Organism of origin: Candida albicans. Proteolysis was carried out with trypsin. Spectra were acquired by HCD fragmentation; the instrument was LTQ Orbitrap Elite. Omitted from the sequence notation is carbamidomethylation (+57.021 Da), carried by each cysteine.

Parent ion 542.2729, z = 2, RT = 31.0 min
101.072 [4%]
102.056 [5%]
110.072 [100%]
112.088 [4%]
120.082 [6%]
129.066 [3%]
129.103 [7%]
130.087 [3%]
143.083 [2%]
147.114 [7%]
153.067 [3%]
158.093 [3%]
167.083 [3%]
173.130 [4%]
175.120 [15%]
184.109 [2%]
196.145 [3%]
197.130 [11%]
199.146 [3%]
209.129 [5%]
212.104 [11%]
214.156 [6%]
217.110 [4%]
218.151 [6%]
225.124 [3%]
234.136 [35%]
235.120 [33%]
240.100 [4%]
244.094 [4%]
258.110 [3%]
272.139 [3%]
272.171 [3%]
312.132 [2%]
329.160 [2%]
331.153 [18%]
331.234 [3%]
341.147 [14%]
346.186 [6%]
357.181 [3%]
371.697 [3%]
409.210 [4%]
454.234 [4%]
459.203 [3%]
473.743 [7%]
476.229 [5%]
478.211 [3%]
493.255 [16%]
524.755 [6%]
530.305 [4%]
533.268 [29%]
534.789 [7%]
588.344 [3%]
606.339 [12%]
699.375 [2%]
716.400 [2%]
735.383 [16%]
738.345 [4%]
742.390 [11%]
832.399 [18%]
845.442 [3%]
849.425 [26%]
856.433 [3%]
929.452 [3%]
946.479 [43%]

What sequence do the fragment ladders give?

Given a precursor m/z of 542.2729 and a charge of 2+, the neutral mass equals 1082.531 Da.

y series (read from the C-terminus; start 19.018, water plus a proton):
y1 175.120: +156.102 = R
y3 346.186: +171.066 = possibly G + N (order not shown)
y4 493.255: +147.069 = F
y5 606.339: +113.084 = L/I
y6 735.383: +129.044 = E
y7 849.425: +114.042 = N
y8 946.479: +97.054 = P
What remains between the final y ion and the whole peptide (MH+)? 137.06 = H

Stepping through the b ions from the N-terminus, beginning from a proton (1.007):
b2 235.120: +234.113 = possibly A + Y, or F + S, or H + P (order not shown)
b4 478.211: +243.091 = possibly D + Q, or E + N, or G + W (order not shown)

From these steps alone: HPNELF<171.066>R. L is written for L/I.

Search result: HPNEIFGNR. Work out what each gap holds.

171.066 = GN (calculated 171.064)
Its calculated mass is 1082.526 Da, and the precursor gives 1082.531.

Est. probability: 99%
Ions assigned: 102.056 = immonium E; 110.072 = immonium H; 112.088 = immonium R-NH3; 120.082 = immonium F; 158.093 = y1-NH3; 175.120 = y1; 184.109 = int PN-CO; 212.104 = int PN; 217.110 = b2-H2O; 235.120 = b2; 244.094 = int NE; 272.139 = y2-NH3; 329.160 = y3-NH3; 331.153 = b3-H2O; 341.147 = int PNE; 346.186 = y3; 357.181 = int NEI; 454.234 = int PNEI; 473.743 = y8 2+; 476.229 = y4-NH3; 478.211 = b4; 493.255 = y4; 533.268 = prec-H2O 2+; 606.339 = y5; 735.383 = y6; 832.399 = y7-NH3; 849.425 = y7; 929.452 = y8-NH3; 946.479 = y8